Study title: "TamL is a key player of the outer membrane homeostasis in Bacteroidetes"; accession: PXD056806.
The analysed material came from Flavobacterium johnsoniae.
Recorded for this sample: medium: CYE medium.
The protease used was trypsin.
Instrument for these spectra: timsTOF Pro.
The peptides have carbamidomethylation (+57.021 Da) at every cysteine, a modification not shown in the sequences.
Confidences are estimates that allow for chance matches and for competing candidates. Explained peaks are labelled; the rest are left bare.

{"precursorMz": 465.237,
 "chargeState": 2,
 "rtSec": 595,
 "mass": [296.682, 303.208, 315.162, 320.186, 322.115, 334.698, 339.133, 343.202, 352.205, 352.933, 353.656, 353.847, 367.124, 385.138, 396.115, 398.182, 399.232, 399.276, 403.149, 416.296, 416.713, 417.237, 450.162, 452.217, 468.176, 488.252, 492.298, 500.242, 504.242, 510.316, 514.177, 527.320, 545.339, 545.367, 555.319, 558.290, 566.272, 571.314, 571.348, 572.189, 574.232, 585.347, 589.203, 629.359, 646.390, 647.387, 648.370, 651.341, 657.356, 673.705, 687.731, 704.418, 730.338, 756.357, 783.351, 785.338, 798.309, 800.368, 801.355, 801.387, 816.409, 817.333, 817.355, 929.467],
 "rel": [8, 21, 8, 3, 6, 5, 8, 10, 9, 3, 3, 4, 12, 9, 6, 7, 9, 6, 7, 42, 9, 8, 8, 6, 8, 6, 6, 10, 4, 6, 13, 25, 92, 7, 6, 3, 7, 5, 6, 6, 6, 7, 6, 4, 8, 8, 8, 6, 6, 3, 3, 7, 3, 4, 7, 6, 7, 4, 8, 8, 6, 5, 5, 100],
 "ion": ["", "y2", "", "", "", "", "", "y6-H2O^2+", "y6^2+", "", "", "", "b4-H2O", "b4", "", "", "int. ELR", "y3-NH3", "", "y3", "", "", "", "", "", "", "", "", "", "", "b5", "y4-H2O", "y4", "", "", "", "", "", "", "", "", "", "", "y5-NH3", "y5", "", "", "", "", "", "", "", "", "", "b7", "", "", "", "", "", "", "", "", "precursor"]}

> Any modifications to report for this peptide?
Yes; cyclisation to pyroglutamate on the N-terminus.

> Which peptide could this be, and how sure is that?
(pyro)-QDGTELRK, 99%

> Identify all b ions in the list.
b4, b5 and b7.

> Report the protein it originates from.
DUF3078 domain-containing protein (BKM63_08610, A0A1J7BW74), residues 98 to 105.

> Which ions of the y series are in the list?
y2, y3, y4, y5 and y6.